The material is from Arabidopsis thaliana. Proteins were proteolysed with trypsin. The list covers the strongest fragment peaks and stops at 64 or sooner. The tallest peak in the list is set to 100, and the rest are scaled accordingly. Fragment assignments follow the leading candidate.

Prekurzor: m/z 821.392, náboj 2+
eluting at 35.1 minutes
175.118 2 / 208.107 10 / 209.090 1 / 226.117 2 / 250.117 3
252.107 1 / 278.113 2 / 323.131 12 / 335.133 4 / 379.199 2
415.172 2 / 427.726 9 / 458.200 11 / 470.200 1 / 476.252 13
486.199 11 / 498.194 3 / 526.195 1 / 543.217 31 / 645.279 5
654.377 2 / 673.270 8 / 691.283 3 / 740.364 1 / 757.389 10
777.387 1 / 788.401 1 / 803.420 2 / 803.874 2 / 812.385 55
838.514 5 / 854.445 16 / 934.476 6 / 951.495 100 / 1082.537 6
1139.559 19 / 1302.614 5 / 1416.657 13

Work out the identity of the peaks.
* 175.12 = y1
* 757.39 = y7
* 379.20 = y7^2+
* 854.45 = y8
* 427.73 = y8^2+
* 951.50 = y9
* 476.25 = y9^2+
* 1082.54 = y10
* 1139.56 = y11
* 1302.61 = y12
* 1416.66 = y13
* 226.12 = b2
* 691.28 = b6
* 740.36 = y7-17
* 934.48 = y9-17
* 208.11 = b2-18
* 209.09 = b2-17
* 323.13 = b3-17
* 486.20 = b4-17
* 543.22 = b5-17
* 673.27 = b6-18
* 812.39 = precursor-18^2+
* 250.12 = int NY-28
* 278.11 = int NY
* 335.13 = int NYG

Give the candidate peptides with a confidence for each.
QPNYGMPPPGSQVNR (almost certain, 99%)

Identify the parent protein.
A_IG002N01.4 protein (A_IG002N01.4, O04604), residues 965 to 979; it is shared, with other genes numbering 6.

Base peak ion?
What appears at m/z 951.495 is y9, namely the last 9 residues (PPPGSQVNR), charge 1+.

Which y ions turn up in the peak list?
y1, y7, y8, y9, y10, y11, y12 and y13.

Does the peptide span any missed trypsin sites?
Zero.